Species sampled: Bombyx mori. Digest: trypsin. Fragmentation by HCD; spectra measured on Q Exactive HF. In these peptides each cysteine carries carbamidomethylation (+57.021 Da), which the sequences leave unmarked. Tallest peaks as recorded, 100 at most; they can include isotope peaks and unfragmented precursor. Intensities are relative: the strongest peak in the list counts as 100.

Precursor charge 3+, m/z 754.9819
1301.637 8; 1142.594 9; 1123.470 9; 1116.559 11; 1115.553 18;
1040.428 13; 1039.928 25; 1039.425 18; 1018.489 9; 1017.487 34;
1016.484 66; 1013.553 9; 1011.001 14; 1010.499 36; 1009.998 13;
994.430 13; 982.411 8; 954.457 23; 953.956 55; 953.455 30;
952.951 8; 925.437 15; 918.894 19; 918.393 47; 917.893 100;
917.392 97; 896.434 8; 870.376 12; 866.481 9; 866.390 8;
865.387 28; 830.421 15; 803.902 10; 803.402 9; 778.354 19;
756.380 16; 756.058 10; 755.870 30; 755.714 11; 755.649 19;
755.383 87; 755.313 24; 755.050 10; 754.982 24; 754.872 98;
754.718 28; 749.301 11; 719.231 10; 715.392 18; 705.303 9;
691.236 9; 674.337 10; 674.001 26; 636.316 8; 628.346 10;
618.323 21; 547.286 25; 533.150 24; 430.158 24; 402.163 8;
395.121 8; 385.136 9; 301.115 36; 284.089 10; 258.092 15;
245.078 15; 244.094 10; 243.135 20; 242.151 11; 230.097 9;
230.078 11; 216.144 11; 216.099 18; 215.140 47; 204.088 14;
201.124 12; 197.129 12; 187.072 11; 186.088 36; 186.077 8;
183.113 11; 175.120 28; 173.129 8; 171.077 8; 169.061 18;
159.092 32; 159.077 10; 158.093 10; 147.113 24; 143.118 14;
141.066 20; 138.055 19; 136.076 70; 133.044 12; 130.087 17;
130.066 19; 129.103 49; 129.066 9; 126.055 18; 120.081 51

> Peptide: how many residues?
20 amino acid residues.

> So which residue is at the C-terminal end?
It is lysine (K).

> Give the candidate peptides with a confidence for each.
* ANDEPCCDWVGEDGAGHFVK [very high]

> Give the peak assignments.
120.081: immonium F
129.103: y1-H2O
130.087: y1-NH3
133.044: immonium C(cam)
147.113: y1
158.093: a2
159.092: immonium W
169.061: b2-NH3
186.088: b2
197.129: y3++
244.094: internal-DGA
284.089: b3-NH3
301.115: b3
402.163: a4
430.158: b4
533.150: internal-PCCD
715.392: y7
719.231: internal-PCCDW
749.301: precursor-NH3+++
754.982: precursor+++
755.313: precursor+++ 13C
755.649: precursor+++ 13C2
830.421: y8
917.392: y16++
917.893: y16++ 13C
918.393: y16++ 13C2
918.894: y16++ 13C3
1016.484: y10
1017.487: y10 13C
1018.489: y10 13C2
1039.425: y18++
1039.928: y18++ 13C
1040.428: y18++ 13C2
1115.553: y11
1116.559: y11 13C
1301.637: y12

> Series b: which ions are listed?
b2, b3 and b4.

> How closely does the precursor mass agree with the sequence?
The calculated value is m/z 754.9775, and the resulting error is +5.9 ppm.

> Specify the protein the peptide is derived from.
6-phosphogluconate dehydrogenase, decarboxylating (733113, Q1HPX8), residues 166 to 185.

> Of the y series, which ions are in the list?
y1, y3, y7, y8, y10, y11, y12, y16 and y18.